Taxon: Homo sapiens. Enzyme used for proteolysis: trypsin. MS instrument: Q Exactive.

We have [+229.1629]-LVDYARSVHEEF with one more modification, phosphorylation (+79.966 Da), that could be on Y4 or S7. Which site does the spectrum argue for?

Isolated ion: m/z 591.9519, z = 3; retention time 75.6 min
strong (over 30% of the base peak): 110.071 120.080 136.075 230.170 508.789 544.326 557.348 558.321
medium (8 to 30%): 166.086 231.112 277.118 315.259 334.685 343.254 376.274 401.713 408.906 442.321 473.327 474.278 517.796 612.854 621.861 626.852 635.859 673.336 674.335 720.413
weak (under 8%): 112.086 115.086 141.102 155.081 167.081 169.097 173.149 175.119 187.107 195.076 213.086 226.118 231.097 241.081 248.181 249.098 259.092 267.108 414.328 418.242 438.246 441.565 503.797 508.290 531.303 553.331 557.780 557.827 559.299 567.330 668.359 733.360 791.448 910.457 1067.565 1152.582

b6^2+ at 474.278, b4 at 720.413 and b5 at 791.448 can be explained by S7 but not by Y4. The modification is placed on S7, which gives [+229.1629]-LVDYARS[+79.9663]VHEEF.

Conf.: confident, 99%
Assigned peaks: y1 166.086, b1 343.254, b2 442.321, b3 557.348, b4 720.413, b5 791.448, b6^2+ 474.278, b7^2+ 557.780, y2-18 277.118, b7-98^2+ 508.789, b8-98^2+ 558.321, b9-98^2+ 626.852, a1 315.259, a2 414.328, internal EE-28 231.097, internal EE-18 241.081, internal HE-18 249.098, internal EE 259.092, internal HE 267.108, imm H 110.071, imm R-17 112.086, imm F 120.080, imm Y 136.075, tag ion 230.170